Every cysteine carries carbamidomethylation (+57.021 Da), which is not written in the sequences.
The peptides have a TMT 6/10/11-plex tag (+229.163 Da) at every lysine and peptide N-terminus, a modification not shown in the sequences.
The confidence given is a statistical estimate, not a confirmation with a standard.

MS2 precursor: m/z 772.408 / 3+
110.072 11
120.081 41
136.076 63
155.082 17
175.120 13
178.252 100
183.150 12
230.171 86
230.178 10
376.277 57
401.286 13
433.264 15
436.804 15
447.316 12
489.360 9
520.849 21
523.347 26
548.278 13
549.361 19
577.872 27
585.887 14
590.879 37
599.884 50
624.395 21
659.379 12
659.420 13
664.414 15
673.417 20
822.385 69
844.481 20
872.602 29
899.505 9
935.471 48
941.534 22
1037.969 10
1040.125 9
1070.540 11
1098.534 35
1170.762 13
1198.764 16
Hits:
#1 EGW[Trp->Kynurenin]TDIYIYPGYTFK [high]
Molecular formula: C106[13C]8H161N19[15N]2O30
Share of listed intensity explained: 47%
Cleavages seen: 8 of 14
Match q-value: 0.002
Protein's organism: Desulfitobacterium hafniense
Residues the ladder does not order: E1-D5, I8-Y9, G11-Y12
Interpreted peaks:
376.277	y1
523.347	y2
624.395	y3
844.481	y5
941.534	y6
822.385	b5
935.471	b6
1098.534	b7
1070.540	a7
120.081	imm F
136.076	imm Y
230.171	cleaved tag

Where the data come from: In terms of species, the sample is from Desulfitobacterium hafniense DCB-2. Experimental condition: strain: DCB-2; material: cells; extract: OFF-Gel peptide fraction; fraction: 01. Proteins were proteolysed with trypsin. Fragmentation by HCD; spectra measured on Orbitrap Fusion Lumos.